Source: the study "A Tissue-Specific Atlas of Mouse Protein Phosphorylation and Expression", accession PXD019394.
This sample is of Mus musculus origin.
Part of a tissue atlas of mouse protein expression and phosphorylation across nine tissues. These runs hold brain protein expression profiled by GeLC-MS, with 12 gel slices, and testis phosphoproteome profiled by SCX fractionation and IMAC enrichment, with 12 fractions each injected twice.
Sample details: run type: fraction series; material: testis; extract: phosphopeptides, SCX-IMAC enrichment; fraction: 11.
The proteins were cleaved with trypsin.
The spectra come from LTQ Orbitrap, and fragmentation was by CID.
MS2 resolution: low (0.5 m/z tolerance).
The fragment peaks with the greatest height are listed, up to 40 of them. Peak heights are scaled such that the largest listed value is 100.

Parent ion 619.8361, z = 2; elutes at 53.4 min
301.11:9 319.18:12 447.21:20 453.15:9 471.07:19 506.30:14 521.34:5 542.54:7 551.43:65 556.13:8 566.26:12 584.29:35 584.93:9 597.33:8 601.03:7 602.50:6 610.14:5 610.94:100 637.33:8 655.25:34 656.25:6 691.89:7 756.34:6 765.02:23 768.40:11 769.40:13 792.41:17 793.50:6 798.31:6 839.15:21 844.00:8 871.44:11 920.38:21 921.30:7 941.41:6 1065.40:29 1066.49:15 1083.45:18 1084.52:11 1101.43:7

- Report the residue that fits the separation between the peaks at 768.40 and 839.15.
  gap=70.75; residue=alanine (A); residue mass=71.04

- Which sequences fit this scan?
  1) AGVATALAHKYH (secure, 99%)

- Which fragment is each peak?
  301.11 y2-H2O, 319.18 y2, 447.21 y3, 453.15 b6-H2O, 471.07 b6, 506.30 y9^2, 566.26 b7-H2O or y4-H2O, 584.29 y4 or b7, 610.94 precursor-H2O^2, 655.25 y5 or b8, 768.40 y6, 792.41 b9, 793.50 b9 isotope, 839.15 y7, 920.38 b10, 921.30 b10 isotope, 1065.40 b11-H2O, 1083.45 b11, 1084.52 b11 isotope

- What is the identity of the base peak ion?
  m/z 610.94 is assigned as precursor-H2O^2, that is, the whole peptide after loss of water.

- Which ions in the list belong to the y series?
  y2, y3, y6, y7 and y9.

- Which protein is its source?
  Hemoglobin subunit beta-2 (Hbb-b2, P02089), residues 136 to 147; the same sequence is also encoded elsewhere (other genes: 4).